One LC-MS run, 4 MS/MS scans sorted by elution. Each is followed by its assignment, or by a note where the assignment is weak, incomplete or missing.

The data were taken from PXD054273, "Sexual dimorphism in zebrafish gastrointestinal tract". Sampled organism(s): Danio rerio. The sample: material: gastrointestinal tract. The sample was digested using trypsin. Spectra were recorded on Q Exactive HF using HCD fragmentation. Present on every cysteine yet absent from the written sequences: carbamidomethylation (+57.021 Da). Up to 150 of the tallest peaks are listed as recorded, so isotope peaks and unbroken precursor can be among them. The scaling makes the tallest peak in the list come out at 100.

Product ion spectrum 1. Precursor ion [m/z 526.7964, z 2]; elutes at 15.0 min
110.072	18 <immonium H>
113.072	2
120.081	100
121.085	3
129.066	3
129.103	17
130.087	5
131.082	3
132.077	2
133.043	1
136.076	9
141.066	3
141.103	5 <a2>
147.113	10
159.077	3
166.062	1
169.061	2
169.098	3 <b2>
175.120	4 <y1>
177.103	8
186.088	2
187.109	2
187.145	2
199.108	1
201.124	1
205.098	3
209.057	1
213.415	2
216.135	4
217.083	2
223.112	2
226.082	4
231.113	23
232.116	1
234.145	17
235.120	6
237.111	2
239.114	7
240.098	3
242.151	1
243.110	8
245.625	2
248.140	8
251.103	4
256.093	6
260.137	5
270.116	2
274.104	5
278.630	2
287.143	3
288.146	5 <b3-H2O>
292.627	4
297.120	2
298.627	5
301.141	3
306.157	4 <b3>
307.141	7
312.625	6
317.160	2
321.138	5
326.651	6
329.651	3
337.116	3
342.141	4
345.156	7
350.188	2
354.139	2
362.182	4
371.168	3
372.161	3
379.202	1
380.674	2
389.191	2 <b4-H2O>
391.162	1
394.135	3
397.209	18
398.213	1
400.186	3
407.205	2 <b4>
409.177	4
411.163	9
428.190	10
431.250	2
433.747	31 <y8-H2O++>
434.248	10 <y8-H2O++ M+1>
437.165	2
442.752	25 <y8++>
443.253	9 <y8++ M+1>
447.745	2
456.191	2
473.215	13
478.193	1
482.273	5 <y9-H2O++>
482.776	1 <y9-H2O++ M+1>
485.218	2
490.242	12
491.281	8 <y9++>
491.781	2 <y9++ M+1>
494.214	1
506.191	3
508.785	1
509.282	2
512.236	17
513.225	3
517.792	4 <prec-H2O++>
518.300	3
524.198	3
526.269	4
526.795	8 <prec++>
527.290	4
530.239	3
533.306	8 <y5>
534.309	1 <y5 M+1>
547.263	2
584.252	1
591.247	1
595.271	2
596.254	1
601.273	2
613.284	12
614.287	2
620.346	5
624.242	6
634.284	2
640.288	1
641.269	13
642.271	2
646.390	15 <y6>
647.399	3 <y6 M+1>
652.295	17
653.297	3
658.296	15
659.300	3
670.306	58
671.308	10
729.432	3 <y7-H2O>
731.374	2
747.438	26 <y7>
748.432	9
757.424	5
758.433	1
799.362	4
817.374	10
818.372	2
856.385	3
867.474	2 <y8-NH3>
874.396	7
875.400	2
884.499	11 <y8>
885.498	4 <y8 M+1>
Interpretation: APHTLSLASR
Reliability: high, 99%
Backbone bonds with an ion: 6 of 9
Source protein: Serpin B6 (serpinb1l3, Q7T309)
Location: 83-92
Taxon: Danio rerio
Precursor neutral mass: 1051.578 Da

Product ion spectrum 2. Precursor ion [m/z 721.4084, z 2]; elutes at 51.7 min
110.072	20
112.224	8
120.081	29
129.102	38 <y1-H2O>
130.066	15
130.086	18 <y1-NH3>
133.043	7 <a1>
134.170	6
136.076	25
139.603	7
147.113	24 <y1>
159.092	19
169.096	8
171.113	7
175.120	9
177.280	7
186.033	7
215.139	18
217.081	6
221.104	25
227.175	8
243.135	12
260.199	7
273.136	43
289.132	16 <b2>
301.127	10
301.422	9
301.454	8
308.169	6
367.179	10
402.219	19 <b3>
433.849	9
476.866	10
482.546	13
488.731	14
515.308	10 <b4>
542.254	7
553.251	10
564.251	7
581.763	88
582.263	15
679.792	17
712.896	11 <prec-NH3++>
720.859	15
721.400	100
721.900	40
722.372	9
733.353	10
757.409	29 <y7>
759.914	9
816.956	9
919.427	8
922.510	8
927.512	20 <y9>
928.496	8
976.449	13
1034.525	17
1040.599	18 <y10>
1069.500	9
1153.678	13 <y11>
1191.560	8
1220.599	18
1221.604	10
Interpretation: CKLIGIPDDVIAK
Reliability: fairly high, 85%
Lower-ranked matches: something else [very low, 15%]
Backbone bonds with an ion: 5 of 12
Source protein: Gastrotropin (fabp6, Q6IMW5)
Location: 19-31
Taxon: Danio rerio
Precursor neutral mass: 1440.802 Da

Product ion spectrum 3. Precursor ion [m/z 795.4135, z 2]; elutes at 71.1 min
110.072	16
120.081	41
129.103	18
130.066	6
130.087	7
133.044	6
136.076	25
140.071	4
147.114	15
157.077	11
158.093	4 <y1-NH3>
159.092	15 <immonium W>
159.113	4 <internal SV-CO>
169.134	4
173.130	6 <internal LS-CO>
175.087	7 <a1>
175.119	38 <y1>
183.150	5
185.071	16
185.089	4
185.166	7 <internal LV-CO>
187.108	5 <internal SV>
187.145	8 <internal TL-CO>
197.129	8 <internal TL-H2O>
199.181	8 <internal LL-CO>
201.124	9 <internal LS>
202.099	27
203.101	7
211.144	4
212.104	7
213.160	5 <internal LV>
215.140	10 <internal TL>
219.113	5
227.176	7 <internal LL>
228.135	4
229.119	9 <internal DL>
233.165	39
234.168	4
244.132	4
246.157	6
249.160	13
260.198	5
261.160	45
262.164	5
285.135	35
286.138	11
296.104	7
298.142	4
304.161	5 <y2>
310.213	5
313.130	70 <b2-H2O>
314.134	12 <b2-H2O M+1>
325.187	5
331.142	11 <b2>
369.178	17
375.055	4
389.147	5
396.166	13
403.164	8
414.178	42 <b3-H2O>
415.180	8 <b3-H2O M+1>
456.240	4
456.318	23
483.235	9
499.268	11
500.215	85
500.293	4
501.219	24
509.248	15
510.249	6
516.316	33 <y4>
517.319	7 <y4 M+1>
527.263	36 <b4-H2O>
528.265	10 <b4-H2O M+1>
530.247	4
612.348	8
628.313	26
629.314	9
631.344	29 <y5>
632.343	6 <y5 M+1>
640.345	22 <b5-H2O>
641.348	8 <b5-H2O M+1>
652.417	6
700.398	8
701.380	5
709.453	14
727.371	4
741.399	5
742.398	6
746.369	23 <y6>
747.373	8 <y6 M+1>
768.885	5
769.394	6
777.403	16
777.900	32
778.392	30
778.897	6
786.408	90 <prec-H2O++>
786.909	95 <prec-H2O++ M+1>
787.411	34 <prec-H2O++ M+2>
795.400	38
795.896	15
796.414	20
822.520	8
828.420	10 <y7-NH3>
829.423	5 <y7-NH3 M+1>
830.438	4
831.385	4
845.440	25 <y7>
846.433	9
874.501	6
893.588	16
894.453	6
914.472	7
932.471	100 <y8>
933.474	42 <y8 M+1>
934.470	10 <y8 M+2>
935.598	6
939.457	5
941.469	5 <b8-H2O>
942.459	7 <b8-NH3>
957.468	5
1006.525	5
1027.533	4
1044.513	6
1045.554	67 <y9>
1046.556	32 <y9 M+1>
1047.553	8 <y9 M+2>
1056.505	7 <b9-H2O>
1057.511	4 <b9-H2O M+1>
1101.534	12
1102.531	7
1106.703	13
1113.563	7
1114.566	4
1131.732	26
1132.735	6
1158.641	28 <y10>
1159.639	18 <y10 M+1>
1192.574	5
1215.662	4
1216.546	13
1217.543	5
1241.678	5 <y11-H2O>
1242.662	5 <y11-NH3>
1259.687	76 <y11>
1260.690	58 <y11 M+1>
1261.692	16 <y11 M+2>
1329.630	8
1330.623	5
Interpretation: W(ox)QTLLSVDDLVER
Reliability: medium, 70%
Lower-ranked matches: something else [very low, 30%]
Precursor neutral mass: 1588.812 Da

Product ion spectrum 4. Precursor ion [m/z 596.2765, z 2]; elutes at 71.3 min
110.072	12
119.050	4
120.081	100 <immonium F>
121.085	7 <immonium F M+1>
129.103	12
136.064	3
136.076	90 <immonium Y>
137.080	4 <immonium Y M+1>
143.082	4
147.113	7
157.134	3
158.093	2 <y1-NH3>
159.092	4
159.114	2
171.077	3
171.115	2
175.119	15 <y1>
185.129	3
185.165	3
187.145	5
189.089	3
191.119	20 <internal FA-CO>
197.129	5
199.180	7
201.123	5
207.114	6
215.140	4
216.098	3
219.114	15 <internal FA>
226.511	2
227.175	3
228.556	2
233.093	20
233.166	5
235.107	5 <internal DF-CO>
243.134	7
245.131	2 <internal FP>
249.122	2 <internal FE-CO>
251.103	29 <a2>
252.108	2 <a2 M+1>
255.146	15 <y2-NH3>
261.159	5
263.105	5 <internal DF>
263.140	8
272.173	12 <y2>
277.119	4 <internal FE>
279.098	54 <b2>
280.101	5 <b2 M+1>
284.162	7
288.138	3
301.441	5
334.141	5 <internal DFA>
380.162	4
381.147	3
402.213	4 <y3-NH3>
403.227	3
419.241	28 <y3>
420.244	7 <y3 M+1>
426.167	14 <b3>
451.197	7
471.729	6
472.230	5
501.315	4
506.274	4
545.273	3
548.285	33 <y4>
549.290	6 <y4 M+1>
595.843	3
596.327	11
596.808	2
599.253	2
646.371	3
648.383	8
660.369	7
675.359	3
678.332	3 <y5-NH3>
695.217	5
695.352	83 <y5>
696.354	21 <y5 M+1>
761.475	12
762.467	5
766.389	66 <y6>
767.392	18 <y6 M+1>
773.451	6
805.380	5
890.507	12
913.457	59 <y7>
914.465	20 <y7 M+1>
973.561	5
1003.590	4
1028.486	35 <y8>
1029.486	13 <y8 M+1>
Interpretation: YDFAFEFPR
Reliability: high, 99%
Backbone bonds with an ion: 8 of 8
Source protein: UDP-glucuronosyltransferase (ugt1a1, F1QAF6)
Location: 256-264
Taxon: Danio rerio
Precursor neutral mass: 1190.538 Da